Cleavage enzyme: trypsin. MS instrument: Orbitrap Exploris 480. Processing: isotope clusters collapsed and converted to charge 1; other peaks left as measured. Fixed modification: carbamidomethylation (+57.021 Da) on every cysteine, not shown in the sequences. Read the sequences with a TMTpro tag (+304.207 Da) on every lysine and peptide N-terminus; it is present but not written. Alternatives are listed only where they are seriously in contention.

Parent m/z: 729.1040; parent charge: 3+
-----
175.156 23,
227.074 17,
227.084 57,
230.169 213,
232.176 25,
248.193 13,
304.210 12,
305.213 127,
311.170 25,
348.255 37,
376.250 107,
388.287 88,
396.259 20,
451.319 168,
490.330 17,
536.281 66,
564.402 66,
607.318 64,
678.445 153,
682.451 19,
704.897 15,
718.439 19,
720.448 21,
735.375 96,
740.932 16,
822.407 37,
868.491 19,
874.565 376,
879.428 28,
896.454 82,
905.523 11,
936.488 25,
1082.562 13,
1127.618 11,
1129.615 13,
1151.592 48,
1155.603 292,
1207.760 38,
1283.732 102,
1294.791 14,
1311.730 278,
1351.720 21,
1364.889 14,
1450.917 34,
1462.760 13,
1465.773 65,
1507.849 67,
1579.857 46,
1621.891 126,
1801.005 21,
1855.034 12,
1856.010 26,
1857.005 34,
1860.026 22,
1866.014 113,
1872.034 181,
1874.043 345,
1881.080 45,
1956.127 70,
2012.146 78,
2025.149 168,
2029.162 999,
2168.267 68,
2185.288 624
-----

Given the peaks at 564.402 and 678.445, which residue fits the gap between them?
The spacing of 114.043 matches asparagine (N), whose residue mass is 114.043.

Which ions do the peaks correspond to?
y1+ 451.32, y2+ 564.40, y3+ 678.45, y5+ 874.57, y7++ 682.45, y8+ 1450.92, y11++ 905.52, b1+ 376.25, b2+ 536.28, b3+ 607.32, b4+ 735.38, b5+ 822.41, b6+ 879.43, b7+ 1311.73, b8++ 704.90, b9+ 1507.85, b10+ 1621.89, a1+ 348.26, a7+ 1283.73, precursor+ 2185.29, internal PVN 311.17, cleaved tag 305.21

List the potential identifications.
ACAQSGKPVNIK
Posterior probability: 99%

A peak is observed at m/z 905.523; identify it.
For m/z 905.523, the assignment is y11++: the last 11 residues (CAQSGKPVNIK), charge 2+.

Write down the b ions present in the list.
b1, b2, b3, b4, b5, b6, b7, b8, b9 and b10.